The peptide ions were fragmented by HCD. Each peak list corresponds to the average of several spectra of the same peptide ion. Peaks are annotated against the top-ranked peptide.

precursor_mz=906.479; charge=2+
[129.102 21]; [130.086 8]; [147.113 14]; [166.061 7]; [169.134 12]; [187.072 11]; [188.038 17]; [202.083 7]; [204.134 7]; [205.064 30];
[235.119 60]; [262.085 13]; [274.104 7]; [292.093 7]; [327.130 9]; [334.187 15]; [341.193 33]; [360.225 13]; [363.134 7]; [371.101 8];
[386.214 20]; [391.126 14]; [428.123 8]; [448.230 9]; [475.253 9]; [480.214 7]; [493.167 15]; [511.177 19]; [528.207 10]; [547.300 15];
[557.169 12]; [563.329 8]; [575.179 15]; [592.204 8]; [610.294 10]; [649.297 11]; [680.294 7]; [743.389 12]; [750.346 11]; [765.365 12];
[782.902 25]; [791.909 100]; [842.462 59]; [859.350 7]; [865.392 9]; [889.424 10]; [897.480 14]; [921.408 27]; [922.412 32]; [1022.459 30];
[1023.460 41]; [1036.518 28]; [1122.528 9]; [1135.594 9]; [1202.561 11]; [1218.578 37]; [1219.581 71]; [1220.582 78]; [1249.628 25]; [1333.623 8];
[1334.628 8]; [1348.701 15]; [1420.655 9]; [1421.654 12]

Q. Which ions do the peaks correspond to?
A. 129.102 is y1-H2O, 130.086 is y1-NH3, 147.113 is y1, 204.134 is y2, 334.187 is int. PHV, 341.193 is y3, 448.230 is int. PHVN, 547.300 is int. PHVNV, 563.329 is b5, 743.389 is y14^2, 765.365 is y7, 782.902 is y15-H2O^2, 791.909 is y15^2, 897.480 is p-H2O^2, 1036.518 is y10, 1135.594 is y11, 1249.628 is y12, 1348.701 is y13

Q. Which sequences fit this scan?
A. TKPHVNVGTIGH(ox)VDHGK (prob. 0.98)

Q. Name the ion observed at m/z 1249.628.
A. That peak, m/z 1249.628, is y12: the last 12 residues (NVGTIGHVDHGK), charge 1+.

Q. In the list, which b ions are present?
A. b5.

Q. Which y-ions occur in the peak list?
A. y1, y2, y3, y7, y10, y11, y12, y13, y14 and y15.